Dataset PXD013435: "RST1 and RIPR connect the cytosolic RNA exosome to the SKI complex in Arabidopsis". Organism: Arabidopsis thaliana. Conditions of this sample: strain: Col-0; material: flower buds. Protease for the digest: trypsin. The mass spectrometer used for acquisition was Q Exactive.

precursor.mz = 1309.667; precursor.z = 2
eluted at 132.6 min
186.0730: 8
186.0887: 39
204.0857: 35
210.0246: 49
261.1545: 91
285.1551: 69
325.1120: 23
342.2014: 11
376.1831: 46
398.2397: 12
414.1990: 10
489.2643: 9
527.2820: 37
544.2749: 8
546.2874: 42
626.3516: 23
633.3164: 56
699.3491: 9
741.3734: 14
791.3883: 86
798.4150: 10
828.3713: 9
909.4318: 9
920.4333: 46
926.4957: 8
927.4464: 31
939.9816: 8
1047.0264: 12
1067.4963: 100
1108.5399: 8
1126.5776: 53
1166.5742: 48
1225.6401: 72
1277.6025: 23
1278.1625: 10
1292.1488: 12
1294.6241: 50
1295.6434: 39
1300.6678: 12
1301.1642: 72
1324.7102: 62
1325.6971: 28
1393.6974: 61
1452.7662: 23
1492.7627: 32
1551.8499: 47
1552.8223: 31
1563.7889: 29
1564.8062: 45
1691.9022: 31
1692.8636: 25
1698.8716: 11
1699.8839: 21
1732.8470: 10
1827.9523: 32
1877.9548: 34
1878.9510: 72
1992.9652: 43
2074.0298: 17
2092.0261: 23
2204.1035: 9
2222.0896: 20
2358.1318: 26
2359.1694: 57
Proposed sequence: GQVLEVDGEKAVVQVFEGTSGIDNK [99%]
Chemical formula: C113H184N30O41 | Monoisotopic mass: 2617.3235 Da | Cleavages seen: 20 of 24 | Observed mass: 2617.319 Da
Ion assignments: b2 186.09, y2 261.15, b3 285.16, VLE internal 342.20, y3 376.18, b4 398.24, y4 489.26, b5 527.28, y5 546.29, b6 626.35, y6 633.32, b7 741.37, y8 791.39, b9-H2O 909.43, y9 920.43, b9 927.45, y10 1067.50, b11 1126.58, y11 1166.57, b12 1225.64, y12-NH3 1277.60, y12 1294.62, parent-H2O^2+ 1300.67, parent-NH3^2+ 1301.16, b13 1324.71, y13 1393.70, b14 1452.77, y14 1492.76, b15 1551.85, y15 1563.79, y16 1691.90, b17 1827.95, y18 1877.95, y18 isotope 1878.95, y19 1992.97, y20-H2O 2074.03, y20 2092.03, y21-NH3 2204.10